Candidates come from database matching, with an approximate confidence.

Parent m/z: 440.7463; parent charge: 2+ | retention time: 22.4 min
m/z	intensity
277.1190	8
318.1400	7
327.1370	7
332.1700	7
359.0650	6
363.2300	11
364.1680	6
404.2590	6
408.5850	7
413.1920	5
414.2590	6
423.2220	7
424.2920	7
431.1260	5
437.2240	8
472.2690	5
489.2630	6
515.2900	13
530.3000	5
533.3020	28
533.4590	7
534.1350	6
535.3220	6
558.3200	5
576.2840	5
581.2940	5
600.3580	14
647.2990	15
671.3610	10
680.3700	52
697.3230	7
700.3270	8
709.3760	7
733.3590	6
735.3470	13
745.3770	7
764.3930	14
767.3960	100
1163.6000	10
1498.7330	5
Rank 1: LSFETKR
ID confidence: 0.98
Molecular formula: C39H65N11O12
Calculated monoisotopic mass: 879.4814 Da
Matched intensity: 45%
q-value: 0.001
Protein: CD109 antigen (CD109, Q6YHK3)
Protein positions: 122-128
Stretches of unproven order: T5-R7
Explained peaks: 277.1190 internal FE, 404.2590 y3, 515.2900 y4-H2O, 533.3020 y4, 680.3700 y5, 767.3960 y6

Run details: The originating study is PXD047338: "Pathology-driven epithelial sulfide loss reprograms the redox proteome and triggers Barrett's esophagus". Source species: Homo sapiens. Sample details: material: esophageal biopsy. The proteins underwent trypsin digestion. The instrument was timsTOF Pro 2.